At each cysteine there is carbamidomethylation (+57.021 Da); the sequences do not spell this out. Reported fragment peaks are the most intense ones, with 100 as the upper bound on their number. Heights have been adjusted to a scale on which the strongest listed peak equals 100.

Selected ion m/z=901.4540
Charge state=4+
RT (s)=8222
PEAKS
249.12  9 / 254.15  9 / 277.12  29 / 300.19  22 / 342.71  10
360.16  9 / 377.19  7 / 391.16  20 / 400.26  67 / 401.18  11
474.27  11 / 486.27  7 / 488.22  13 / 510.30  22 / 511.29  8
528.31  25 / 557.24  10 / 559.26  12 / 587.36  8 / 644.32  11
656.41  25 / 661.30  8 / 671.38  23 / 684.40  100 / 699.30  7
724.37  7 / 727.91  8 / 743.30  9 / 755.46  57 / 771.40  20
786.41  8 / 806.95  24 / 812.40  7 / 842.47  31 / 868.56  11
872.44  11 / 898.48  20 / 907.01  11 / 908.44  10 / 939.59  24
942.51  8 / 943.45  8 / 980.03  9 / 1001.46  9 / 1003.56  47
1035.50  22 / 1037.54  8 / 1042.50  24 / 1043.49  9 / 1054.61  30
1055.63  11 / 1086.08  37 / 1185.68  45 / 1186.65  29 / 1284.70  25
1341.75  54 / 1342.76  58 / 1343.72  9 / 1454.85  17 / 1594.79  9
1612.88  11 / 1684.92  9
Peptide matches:
#1 TVVWNGPMGVFENPDFQAGTIGVMDAIVKQPGVK picked at isotope +1 | 90%
Modifications: none
Chemical formula: C163H253N41O47S2
Calculated mass: 3600.8109 Da
Matched intensity: 55%
Neutral mass: 3601.787 Da (M+1 peak)
Peak labels: 254.15 = internal PGV; 300.19 = b3; 360.16 = internal PDF; 391.16 = internal FEN; 400.26 = y4; 486.27 = b4; 511.29 = y5-NH3; 528.31 = y5; 656.41 = y6; 661.30 = internal PMGVFE; 671.38 = y13++; 724.37 = y21+++; 727.91 = y14++; 755.46 = y7; 806.95 = y16++; 842.47 = y17++; 868.56 = y8; 939.59 = y9; 980.03 = y19++; 1037.54 = y20++; 1054.61 = y10; 1086.08 = y21++; 1185.68 = y11; 1284.70 = y12; 1341.75 = y13; 1342.76 = y13 13C; 1454.85 = y14; 1612.88 = y16

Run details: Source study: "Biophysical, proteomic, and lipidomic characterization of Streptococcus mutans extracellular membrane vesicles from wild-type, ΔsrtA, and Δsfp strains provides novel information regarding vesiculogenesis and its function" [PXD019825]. Sample: Streptococcus mutans serotype C. Experimental condition: material: cytoplasmic membrane; medium: Terleckyj defined medium; genotype: sfp deletion. Protease for the digest: trypsin. Instrument used: Q Exactive HF.